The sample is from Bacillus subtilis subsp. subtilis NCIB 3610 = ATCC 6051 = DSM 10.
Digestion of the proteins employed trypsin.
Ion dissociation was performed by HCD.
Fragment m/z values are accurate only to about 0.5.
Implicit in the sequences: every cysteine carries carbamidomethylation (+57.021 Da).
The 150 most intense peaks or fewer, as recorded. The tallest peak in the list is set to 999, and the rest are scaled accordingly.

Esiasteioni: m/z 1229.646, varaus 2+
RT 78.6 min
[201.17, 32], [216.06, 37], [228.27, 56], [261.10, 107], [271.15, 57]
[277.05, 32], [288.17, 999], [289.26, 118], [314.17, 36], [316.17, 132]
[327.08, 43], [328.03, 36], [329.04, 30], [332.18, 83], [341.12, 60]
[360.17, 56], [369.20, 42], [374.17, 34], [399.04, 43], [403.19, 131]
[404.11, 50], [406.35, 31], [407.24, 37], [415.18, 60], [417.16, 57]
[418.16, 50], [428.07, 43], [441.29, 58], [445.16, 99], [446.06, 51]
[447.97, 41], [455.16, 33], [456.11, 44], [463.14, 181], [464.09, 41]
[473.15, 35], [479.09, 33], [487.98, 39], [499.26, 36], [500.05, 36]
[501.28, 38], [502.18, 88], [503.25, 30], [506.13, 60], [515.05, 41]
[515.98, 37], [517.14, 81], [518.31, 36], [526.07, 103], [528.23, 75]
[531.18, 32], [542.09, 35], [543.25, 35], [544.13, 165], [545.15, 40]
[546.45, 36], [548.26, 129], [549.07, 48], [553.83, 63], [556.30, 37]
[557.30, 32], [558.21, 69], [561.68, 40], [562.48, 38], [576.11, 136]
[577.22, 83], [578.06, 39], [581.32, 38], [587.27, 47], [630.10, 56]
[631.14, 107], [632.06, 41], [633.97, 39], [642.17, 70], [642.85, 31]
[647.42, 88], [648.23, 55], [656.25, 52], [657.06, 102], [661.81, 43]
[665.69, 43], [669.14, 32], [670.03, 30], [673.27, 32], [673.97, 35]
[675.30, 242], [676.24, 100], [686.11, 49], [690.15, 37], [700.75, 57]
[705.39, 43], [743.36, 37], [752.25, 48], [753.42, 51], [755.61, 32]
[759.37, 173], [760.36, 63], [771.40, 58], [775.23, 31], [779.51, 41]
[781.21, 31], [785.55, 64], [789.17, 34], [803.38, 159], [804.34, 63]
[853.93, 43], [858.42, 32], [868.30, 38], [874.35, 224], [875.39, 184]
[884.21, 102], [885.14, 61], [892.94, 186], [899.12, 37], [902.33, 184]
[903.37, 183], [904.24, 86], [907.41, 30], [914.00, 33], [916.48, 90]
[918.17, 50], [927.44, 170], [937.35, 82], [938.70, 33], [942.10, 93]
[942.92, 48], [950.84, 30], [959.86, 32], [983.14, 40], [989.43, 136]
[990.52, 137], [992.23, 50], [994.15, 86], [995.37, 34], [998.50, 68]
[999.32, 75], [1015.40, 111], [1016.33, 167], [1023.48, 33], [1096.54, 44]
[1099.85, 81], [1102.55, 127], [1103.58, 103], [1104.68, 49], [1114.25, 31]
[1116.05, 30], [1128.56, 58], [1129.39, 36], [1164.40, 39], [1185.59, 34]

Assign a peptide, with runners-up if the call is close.
MESDLVQVLLDLLDDKEVDLR, firm

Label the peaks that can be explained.
261.10: b2+, 271.15: y2-NH3+, 288.17: y2+, 403.19: y3+, 404.11: y3+ M+1, 445.16: b4-H2O+, 463.14: b4+, 464.09: b4+ M+1, 502.18: y4+, 503.25: y4+ M+1, 548.26: a5+, 558.21: b5-H2O+, 576.11: b5+, 675.30: b6+, 676.24: b6+ M+1, 759.37: y6+, 760.36: y6+ M+1, 803.38: b7+, 804.34: b7+ M+1, 874.35: y7+ or a8+, 902.33: b8+, 942.10: y16++, 989.43: y8+, 1015.40: b9+, 1099.85: y19++, 1102.55: y9+, 1103.58: y9+ M+1, 1128.56: b10+, 1129.39: b10+ M+1

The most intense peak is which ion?
The ion y2+ gives the peak at m/z 288.17; it corresponds to the last 2 residues (LR), charge 1+.

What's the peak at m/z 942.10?
mz=942.10; ion=y16++; description=the last 16 residues (VQVLLDLLDDKEVDLR), charge 2+

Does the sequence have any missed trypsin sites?
Yes: after K16 (1 in all).